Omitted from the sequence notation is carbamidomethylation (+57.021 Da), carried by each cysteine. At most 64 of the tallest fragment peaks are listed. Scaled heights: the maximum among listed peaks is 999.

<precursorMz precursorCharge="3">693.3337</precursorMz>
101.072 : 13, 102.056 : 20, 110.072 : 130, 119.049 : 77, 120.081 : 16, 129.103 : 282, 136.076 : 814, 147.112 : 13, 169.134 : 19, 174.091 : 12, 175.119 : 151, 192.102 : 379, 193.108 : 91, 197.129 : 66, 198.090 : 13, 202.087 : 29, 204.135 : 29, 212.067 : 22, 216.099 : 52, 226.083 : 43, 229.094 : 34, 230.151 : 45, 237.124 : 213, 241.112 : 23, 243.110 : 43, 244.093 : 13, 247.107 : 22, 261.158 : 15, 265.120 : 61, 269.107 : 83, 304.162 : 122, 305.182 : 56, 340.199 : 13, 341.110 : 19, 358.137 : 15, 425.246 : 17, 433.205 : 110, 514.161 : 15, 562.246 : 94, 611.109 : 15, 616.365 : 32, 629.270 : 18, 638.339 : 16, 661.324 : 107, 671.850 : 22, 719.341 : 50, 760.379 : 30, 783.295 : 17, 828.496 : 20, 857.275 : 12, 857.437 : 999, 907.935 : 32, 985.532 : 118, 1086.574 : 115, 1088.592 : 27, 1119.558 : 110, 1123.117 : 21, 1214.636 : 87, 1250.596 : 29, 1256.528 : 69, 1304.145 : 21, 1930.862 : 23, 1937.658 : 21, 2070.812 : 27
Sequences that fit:
- YTNNENQQTKPVVEEER	0.99
Mods: none
Elemental formula: C86H136N26O34
Monoisotopic mass: 2076.9712 Da
Mass error: +3.9 ppm
Share of listed intensity explained: 64%
Backbone bonds with an ion: 12 of 16
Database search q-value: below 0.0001
Precursor neutral mass: 2076.979 Da
Peak labels:
| m/z | ion |
|---|---|
| 101.072 | immonium Q |
| 102.056 | immonium E |
| 136.076 | immonium Y |
| 169.134 | int PV-CO |
| 175.119 | y1 |
| 197.129 | int PV |
| 216.099 | int TN |
| 226.083 | int NE-H2O |
| 229.094 | int NN |
| 230.151 | int TK |
| 237.124 | a2 |
| 243.110 | int NQ |
| 244.093 | int NE |
| 247.107 | b2-H2O |
| 265.120 | b2 |
| 304.162 | y2 |
| 358.137 | int NNE |
| 433.205 | y3 |
| 562.246 | y4 |
| 661.324 | y5 |
| 671.850 | y11²⁺ |
| 760.379 | y6 |
| 857.437 | y7 |
| 985.532 | y8 |
| 1086.574 | y9 |
| 1214.636 | y10 |

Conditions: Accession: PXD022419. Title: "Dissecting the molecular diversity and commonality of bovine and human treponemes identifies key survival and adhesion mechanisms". The sample: material: cell pellet. The protease used was trypsin. Analysis was carried out on Q Exactive.